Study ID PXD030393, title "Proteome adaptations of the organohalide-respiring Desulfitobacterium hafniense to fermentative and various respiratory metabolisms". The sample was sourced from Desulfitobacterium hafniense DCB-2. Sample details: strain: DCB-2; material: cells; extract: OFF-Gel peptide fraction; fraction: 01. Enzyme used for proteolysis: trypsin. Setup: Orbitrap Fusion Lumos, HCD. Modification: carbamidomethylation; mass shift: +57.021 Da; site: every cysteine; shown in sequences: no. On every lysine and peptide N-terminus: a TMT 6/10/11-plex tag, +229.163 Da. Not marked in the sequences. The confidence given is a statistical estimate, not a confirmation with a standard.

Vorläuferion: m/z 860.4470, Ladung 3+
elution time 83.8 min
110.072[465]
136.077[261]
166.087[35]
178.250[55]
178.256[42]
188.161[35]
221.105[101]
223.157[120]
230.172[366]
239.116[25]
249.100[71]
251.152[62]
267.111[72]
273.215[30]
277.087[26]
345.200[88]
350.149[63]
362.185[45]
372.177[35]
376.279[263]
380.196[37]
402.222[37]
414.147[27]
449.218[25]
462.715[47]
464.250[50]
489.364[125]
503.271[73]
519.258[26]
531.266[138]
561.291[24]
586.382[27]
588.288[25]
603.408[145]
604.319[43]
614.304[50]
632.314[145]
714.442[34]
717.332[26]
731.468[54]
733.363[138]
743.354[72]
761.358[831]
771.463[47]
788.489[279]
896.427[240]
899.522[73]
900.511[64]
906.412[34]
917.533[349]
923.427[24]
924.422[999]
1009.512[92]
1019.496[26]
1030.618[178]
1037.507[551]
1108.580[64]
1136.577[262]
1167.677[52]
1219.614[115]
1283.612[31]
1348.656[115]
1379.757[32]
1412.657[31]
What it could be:
1. DGETEYIVM(ox)EHIEGQNLK: 99%
Mods: oxidation on M9
Precursor error: +7.8 ppm
Share of listed intensity explained: 92%
Backbone bonds with an ion: 17 of 17
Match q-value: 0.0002
Protein match: non-specific serine/threonine protein kinase (Dhaf_3844, B8FS72)
Order not shown by the fragments: none
Interpreted peaks: H immonium 110.072; Y immonium 136.077; internal HI-CO 223.157; cleaved tag 230.172; internal EH-CO 239.116; internal EH-H2O 249.100; internal HI 251.152; internal EH 267.111; internal M(ox)E 277.087; b1 345.200; internal EHI-H2O 362.185; y1 376.279; internal EHI 380.196; b2 402.222; internal M(ox)EH 414.147; y2 489.364; a3 503.271; b3 531.266; y3-NH3 586.382; y3 603.408; a4 604.319; b4-H2O 614.304; b4 632.314; y4-NH3 714.442; y4 731.468; a5 733.363; b5-H2O 743.354; b5 761.358; y5-NH3 771.463; y5 788.489; b13++ 896.427; y6-H2O 899.522; y6-NH3 900.511; b6-H2O 906.412; y6 917.533; b6 924.422; a7 1009.512; b7-H2O 1019.496; y7 1030.618; b7 1037.507; a8 1108.580; b8 1136.577; y8 1167.677; b9-CH4SO 1219.614; b9 1283.612; b10-CH4SO 1348.656; y10-CH4SO 1379.757; b10 1412.657